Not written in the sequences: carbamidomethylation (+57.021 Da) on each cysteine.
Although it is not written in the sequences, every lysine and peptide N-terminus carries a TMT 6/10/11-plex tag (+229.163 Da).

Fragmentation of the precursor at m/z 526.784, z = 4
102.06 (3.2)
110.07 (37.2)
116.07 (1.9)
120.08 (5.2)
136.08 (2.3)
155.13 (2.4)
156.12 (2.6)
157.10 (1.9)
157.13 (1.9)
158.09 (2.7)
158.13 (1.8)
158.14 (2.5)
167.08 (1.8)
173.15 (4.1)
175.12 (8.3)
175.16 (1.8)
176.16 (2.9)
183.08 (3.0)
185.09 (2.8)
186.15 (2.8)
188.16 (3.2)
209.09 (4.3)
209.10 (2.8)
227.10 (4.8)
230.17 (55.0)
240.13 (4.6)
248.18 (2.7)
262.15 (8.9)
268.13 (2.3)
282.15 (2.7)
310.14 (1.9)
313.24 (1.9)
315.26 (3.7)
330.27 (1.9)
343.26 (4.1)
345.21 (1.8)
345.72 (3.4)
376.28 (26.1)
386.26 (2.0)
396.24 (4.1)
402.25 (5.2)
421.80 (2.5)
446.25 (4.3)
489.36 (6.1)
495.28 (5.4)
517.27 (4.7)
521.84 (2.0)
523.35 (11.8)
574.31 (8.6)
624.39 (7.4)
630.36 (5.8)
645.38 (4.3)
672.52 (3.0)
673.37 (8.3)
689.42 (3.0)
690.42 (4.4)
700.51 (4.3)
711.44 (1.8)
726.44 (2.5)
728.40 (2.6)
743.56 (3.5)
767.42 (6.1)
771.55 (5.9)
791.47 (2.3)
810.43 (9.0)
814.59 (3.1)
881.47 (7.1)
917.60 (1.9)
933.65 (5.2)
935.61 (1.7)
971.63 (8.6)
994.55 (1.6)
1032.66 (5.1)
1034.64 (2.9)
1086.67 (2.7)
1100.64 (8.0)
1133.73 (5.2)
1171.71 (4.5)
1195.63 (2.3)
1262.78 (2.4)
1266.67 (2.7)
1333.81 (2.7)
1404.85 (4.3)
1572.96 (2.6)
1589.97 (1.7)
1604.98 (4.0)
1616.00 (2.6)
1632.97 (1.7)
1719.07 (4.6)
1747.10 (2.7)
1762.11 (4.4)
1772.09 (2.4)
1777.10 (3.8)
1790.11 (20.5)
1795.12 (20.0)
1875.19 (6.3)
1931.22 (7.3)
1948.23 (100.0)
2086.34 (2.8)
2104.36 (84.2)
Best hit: TDAGVHALSNAAHLDVQR
Match confidence: near certain, 99%
Could also be: n/a
PTMs: only the fixed ones; Chemical formula: C86[13C]4H147N28[15N]O29; Calculated monoisotopic mass: 2103.1024 Da; Cleavages seen: 12 of 17; Species: Homo sapiens; Observed mass: 2103.107 Da
Peak assignments:
* 175.12 = y1 +R
* 402.25 = y3 +VQ
* 630.36 = y5 +LD
* 767.42 = y6 +H
* 446.25 = b2 +TD
* 574.31 = b4 +AG
* 673.37 = b5 +V
* 810.43 = b6 +H
* 881.47 = b7 +A
* 994.55 = b8 +L
* 1195.63 = b10 +SN
* 1266.67 = b11 +A
* 158.09 = y1-NH3
* 645.38 = a5
* 110.07 = imm. H
* 230.17 = tag ion

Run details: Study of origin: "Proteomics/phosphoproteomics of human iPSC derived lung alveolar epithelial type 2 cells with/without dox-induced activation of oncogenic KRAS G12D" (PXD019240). The sample was obtained from Homo sapiens. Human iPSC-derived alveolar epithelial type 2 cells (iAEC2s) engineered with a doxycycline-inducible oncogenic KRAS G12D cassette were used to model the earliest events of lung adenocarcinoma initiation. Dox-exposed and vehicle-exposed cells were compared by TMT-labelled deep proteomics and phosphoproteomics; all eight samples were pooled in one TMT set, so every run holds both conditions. Sample details: strain: iPSC line with NKX2-1 GFP and SFTPC tdTomato reporters; material: iPSC-derived alveolar epithelial type 2 cells; genotype: doxycycline-inducible KRAS G12D in AAVS1; extract: whole proteome; tmt mix: doxycycline vs vehicle. Protease: trypsin. Acquisition was done on Q Exactive HF-X. Processing: isotope clusters collapsed and converted to charge 1; other peaks left as measured.